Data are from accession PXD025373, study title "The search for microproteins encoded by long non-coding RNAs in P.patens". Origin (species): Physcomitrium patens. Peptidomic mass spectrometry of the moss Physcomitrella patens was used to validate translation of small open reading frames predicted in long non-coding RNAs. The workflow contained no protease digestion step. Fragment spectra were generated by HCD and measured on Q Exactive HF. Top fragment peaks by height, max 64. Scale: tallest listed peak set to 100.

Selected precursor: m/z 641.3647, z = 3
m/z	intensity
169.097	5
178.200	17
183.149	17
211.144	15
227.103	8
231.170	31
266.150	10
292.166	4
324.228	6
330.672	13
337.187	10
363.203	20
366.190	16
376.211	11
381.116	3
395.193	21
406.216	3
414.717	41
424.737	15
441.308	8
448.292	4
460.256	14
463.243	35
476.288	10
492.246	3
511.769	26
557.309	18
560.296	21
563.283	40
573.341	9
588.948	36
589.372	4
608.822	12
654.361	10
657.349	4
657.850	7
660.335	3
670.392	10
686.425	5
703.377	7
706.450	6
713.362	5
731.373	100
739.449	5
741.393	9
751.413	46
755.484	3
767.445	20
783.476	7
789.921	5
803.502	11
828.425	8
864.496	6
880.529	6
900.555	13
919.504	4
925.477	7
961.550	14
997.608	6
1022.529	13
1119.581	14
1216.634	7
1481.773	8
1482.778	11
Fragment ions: {"169.097": "b_2", "231.170": "y_2", "266.150": "b_3", "292.166": "int(PPP)", "324.228": "int(PII)", "337.187": "int(PAPA)", "363.203": "int(PAPP)", "395.193": "b_4", "441.308": "y_4", "460.256": "int(PAPPP)", "476.288": "int(PPAPI)", "492.246": "b_5", "557.309": "int(PAPPPP)", "563.283": "b_6", "573.341": "int(PPPAPI)", "589.372": "int(PPAPII)", "660.335": "b_7", "703.377": "a_8", "706.450": "y_7", "713.362": "b_8-H2O", "731.373": "b_8", "803.502": "y_8", "828.425": "b_9", "900.555": "y_9", "925.477": "b_10", "961.550": "precursor++", "997.608": "y_10", "1022.529": "b_11", "1119.581": "b_12", "1216.634": "b_13", "1481.773": "b_16", "1482.778": "b_16 isotope"}
First choice: PAPEPAPAPPPPPPPAPIIV (0.99)
Cleavages seen: 14 of 19 | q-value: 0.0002 | From protein: HMA domain-containing protein (LOC112277339, A0A2K1IEU8) | Position in protein: 109-128 | Precursor neutral mass: 1921.072 Da